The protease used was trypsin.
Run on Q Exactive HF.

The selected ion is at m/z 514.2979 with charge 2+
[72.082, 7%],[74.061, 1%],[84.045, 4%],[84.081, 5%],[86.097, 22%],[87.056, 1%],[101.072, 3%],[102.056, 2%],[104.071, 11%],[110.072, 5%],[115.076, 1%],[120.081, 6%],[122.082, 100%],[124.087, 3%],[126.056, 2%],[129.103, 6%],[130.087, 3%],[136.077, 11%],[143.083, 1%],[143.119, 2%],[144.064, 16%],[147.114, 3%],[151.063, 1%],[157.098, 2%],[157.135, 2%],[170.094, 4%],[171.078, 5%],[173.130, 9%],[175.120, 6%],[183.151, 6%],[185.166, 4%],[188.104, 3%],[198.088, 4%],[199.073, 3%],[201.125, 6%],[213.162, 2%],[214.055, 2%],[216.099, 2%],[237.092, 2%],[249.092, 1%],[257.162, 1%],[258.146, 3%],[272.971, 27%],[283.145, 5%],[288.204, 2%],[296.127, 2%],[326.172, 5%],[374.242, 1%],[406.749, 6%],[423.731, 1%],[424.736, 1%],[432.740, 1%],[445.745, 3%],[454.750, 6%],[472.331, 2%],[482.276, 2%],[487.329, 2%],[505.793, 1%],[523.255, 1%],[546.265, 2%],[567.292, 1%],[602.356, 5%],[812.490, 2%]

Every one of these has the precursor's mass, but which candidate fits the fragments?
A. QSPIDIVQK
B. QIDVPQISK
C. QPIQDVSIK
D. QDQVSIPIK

QSPIDIVQK, listed as A. For the b and y ions, the match counts are 7 for A, 1 for B, 1 for C and 1 for D.

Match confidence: 0.99
Assignments: {"imm V": 72.082, "imm Q-NH3": 84.045, "imm K-NH3": 84.081, "imm L/I": 86.097, "a1": 101.072, "y1-H2O": 129.103, "y1-NH3": 130.087, "y1": 147.114, "a2": 188.104, "b2-H2O": 198.088, "b2-NH3": 199.073, "b2": 216.099, "y2-H2O": 257.162, "y2-NH3": 258.146, "b3-NH3": 296.127, "int(PID)": 326.172, "y3": 374.242, "y7^2": 406.749, "y4": 487.329, "b5-H2O": 523.255, "y5": 602.356, "y7": 812.490}